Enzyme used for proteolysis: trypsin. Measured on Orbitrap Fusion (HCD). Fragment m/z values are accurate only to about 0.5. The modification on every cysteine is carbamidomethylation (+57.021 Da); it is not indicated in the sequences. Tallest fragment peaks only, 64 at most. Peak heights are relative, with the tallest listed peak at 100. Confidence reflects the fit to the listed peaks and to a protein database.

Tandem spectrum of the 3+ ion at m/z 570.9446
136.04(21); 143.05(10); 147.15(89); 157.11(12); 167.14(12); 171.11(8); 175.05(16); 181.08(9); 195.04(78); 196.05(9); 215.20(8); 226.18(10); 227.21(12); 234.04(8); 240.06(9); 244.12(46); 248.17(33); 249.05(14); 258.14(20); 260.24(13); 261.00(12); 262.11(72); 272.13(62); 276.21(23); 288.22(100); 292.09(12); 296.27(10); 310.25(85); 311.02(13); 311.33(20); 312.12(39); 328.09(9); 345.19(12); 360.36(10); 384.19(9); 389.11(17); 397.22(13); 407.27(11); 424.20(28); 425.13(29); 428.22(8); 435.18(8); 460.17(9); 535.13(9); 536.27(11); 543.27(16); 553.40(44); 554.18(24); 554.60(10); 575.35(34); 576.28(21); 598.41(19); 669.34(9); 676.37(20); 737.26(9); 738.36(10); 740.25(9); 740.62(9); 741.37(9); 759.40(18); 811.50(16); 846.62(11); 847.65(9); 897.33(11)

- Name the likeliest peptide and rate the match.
  * HGPGGESDKGLTPTETK (confidence 99%)

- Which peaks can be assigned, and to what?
  147.15: y1, 248.17: y2, 575.35: y5, 288.22: y5^2+, 676.37: y6, 195.04: b2, 292.09: b3, 312.12: b7^2+, 737.26: b8, 167.14: a2, 424.20: b9-H2O^2+ or y8^2+

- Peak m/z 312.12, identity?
  m/z 312.12, ion b7^2+, the first 7 residues (HGPGGES), charge 2+.

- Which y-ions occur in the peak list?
  y1, y2, y5 and y6.